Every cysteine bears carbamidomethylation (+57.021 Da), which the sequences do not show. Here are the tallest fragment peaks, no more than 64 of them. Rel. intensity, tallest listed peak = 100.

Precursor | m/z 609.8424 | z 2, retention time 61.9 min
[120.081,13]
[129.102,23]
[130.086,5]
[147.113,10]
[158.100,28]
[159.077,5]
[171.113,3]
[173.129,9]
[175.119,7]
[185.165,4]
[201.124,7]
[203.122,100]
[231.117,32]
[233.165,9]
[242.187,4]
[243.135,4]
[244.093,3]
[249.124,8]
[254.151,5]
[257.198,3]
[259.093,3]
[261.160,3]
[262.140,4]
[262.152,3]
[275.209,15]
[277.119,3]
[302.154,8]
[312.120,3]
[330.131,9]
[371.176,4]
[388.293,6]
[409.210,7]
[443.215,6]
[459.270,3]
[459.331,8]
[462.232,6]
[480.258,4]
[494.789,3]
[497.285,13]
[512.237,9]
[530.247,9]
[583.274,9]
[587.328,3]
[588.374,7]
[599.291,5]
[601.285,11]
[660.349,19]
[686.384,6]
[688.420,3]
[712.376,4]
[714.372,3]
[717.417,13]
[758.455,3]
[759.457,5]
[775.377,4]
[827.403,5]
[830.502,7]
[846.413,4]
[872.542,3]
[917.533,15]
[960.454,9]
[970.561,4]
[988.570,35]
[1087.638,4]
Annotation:
m/z 203.122: a2
m/z 988.570: y9
m/z 231.117: b2
m/z 129.102: y1-H2O
m/z 917.533: y8
m/z 275.209: y2
m/z 717.417: y6
m/z 147.113: y1
m/z 330.131: EEA internal
m/z 173.129: SI-CO internal
m/z 459.331: y4
m/z 302.154: b3
m/z 588.374: y5
m/z 201.124: SI internal
m/z 830.502: y7
m/z 443.215: IEEA internal
m/z 388.293: y3
m/z 159.077: AS internal
m/z 130.086: y1-NH3
m/z 1087.638: y10
m/z 242.187: IK internal
m/z 371.176: b4-H2O
m/z 243.135: IE internal
m/z 970.561: y9-H2O
m/z 494.789: y9²⁺
m/z 257.198: y2-H2O
m/z 171.113: VA internal
m/z 312.120: EEA-H2O internal
m/z 259.093: EE internal
m/z 459.270: y8²⁺
Ranking:
1. MVASIEEAIKK, 99%
Formula: C53H95N13O17S | Precursor error: +1.1 ppm | Bonds covered: 10 of 10 | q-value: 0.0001 | Source protein: Citrate lyase alpha chain (citF, D5RB15) | Organism: Fusobacterium nucleatum | Observed mass: 1217.670 Da | Order not fixed by the main ion series: none
Likely co-fragmented peptide: LFNADYPPQR (2+, m/z 610.81): y1 175.119, b2 261.160, y4 497.285, y5 660.349, y6 775.377, y7 846.413, y8 960.454

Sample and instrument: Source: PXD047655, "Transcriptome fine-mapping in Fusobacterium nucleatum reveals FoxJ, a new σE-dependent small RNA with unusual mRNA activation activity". The sample comes from Fusobacterium nucleatum subsp. nucleatum ATCC 23726. The digesting enzyme was trypsin. Fragmentation by HCD; spectra measured on Orbitrap Fusion.